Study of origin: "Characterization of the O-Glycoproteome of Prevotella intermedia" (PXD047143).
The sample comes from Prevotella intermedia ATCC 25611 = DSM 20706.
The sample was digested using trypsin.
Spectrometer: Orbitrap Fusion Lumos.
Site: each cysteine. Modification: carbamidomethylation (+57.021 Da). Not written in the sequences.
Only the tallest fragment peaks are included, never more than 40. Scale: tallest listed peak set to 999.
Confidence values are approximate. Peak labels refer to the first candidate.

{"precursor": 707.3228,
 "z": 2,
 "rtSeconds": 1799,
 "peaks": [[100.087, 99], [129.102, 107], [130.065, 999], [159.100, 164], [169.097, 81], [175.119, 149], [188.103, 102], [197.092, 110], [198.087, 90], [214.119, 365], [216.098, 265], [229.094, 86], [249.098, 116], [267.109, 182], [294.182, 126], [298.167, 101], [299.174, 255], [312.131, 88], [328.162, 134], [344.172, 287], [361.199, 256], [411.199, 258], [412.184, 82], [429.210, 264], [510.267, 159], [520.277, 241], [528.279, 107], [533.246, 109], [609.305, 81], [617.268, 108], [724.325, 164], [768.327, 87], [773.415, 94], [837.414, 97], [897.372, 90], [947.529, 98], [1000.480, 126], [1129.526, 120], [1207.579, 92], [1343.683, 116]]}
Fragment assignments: none made
Best hit: no peptide assigned
Observed mass: 1412.631 Da